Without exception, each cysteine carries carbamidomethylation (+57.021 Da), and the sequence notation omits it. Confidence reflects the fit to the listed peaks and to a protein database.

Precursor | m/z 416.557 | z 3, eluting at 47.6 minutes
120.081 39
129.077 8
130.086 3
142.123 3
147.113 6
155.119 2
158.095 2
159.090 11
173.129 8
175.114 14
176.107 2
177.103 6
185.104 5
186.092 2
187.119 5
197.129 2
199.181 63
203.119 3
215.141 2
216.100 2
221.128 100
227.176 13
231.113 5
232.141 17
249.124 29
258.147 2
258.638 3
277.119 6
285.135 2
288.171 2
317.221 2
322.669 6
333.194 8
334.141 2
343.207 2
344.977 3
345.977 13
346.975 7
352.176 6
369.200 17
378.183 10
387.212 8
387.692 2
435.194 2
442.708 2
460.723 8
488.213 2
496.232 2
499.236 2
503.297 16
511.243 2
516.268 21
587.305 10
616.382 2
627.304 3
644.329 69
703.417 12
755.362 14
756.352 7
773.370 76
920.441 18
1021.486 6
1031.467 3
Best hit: IITFEGAFHGR 0.99
Calculated mass: 1246.6459 Da | Bond coverage: 8 of 10 | Species: Brucella abortus | Precursor neutral mass: 1246.649 Da
Fragment assignments: 232.141 (y2); 369.200 (y3); 185.104 (y3²⁺); 516.268 (y4); 258.638 (y4²⁺); 587.305 (y5); 644.329 (y6); 322.669 (y6²⁺); 773.370 (y7); 920.441 (y8); 460.723 (y8²⁺); 1021.486 (y9); 511.243 (y9²⁺); 227.176 (b2); 158.095 (y1-NH3); 352.176 (y3-NH3); 627.304 (y6-NH3); 755.362 (y7-H2O); 378.183 (y7-H2O²⁺); 199.181 (a2); 197.129 (int. IT-H2O); 215.141 (int. IT); 221.128 (int. TF-CO); 231.113 (int. TF-H2O); 249.124 (int. TF); 277.119 (int. FE); 285.135 (int. FH); 334.141 (int. FEG); 120.081 (immonium F)

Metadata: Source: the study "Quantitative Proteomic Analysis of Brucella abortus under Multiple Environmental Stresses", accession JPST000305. The analysed material came from Brucella abortus. Recorded for this sample: strain: 104-M; material: cells. The protease here was trypsin. Acquired on Q Exactive.